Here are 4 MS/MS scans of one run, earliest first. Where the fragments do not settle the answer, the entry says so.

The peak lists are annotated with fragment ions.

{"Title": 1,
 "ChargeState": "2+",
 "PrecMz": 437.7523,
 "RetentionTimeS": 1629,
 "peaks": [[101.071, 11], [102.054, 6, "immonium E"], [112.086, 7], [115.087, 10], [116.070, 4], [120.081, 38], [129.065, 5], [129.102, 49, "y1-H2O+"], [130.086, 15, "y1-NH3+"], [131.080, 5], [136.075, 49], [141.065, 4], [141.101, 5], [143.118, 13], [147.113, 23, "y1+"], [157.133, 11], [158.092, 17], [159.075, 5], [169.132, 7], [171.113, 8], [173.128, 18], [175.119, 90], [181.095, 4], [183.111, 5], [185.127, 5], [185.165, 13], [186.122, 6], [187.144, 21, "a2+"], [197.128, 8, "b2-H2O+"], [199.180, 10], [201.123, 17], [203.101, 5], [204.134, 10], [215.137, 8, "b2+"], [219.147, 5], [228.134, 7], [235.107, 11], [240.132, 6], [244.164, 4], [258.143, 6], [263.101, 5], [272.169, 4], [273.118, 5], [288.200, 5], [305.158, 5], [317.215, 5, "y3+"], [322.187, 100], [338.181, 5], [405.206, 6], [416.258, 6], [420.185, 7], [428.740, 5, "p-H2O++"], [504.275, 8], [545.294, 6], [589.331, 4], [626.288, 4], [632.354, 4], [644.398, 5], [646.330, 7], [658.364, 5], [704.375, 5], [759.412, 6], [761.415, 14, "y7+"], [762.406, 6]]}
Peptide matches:
- LTVN(deam)EAVK	toss-up
- LGSLDIEK	long shot
Measured neutral mass: 873.490 Da

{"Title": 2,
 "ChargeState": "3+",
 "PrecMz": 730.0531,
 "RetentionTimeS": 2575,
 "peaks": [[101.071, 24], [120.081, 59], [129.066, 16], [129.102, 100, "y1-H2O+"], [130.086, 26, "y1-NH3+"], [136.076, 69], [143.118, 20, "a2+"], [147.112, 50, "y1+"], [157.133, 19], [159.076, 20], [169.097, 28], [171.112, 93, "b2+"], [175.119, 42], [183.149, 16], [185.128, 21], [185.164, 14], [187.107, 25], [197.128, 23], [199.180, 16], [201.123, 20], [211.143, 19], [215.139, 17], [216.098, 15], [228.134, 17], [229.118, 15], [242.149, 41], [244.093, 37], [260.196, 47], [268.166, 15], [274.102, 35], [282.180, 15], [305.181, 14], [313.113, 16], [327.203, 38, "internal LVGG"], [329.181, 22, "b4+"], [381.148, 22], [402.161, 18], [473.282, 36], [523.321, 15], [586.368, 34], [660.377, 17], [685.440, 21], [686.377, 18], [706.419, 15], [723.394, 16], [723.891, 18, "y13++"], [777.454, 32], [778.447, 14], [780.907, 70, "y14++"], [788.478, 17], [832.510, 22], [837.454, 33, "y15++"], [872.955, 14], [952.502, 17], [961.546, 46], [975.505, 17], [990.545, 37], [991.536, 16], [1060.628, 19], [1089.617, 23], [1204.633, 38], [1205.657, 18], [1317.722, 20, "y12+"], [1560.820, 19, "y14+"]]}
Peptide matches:
- GLSAADINEVILVGGM(ox)TRMPK	toss-up
- GLSAADINEVILVGGMTRM(ox)PK	long shot
Measured neutral mass: 2187.137 Da

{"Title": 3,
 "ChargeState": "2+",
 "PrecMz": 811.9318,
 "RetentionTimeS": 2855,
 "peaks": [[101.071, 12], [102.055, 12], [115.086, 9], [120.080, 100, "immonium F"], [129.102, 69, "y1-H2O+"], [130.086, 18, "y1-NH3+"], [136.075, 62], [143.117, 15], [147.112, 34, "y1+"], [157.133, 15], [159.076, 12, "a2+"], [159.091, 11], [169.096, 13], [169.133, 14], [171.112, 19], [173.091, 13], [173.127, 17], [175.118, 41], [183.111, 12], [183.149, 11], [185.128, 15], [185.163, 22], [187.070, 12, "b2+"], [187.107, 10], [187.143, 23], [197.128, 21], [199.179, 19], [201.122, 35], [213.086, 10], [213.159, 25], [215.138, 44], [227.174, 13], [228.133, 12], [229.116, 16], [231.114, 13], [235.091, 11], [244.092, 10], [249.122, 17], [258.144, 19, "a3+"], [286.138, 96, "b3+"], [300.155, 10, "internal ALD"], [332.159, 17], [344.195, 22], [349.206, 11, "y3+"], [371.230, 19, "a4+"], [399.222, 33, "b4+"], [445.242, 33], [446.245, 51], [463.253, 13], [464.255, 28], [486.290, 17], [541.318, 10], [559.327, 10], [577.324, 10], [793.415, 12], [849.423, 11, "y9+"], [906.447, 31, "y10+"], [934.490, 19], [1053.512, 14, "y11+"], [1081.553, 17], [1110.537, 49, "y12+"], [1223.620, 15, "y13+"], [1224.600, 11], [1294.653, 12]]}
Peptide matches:
- ADVLIGFGGGSALDTTK picked at isotope +1	near certain
Chemical formula: C71H116N18O25 | Measured neutral mass: 1621.849 Da (M+1 peak) | Stretches of unproven order: A1-D2, G9-D14

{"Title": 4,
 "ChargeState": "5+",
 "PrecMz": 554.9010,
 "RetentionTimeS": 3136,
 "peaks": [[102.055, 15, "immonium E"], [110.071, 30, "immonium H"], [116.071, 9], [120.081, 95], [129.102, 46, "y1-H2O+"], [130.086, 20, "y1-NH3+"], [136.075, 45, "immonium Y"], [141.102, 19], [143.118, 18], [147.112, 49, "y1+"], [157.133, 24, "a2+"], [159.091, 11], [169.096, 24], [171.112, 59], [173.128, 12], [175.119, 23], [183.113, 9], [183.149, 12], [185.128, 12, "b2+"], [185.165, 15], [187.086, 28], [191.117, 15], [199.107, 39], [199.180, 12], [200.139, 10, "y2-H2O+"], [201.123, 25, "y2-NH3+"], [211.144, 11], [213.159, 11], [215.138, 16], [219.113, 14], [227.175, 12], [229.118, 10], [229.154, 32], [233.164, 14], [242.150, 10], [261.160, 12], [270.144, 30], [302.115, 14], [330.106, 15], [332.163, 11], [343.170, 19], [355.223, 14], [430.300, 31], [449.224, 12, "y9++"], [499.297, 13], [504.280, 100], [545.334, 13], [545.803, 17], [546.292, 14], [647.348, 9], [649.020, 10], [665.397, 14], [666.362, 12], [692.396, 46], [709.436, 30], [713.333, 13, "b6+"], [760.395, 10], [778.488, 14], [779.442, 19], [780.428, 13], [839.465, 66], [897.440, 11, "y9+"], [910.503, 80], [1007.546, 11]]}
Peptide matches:
- ALNHNYIGTEHLLLGLIHEGEGVAAK picked at isotope +1	toss-up
Measured neutral mass: 2769.469 Da (M+1 peak)

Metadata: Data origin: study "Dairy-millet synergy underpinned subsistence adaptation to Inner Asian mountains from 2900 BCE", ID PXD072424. Palaeoproteomic analysis of archaeological human dental calculus from a long-used mountain cemetery, spanning about 3000 BCE to 1400 CE. It traces dairy consumption, including the milk species, over time alongside isotope evidence for millet consumption. Each run is calculus from one individual, with one individual injected twice. Sample details: organism: Homo sapiens; material: dental calculus; extract: EDTA demineralization, FASP tryptic digest. The peptides come from proteins digested with trypsin. For these measurements the instrument was Q Exactive HF.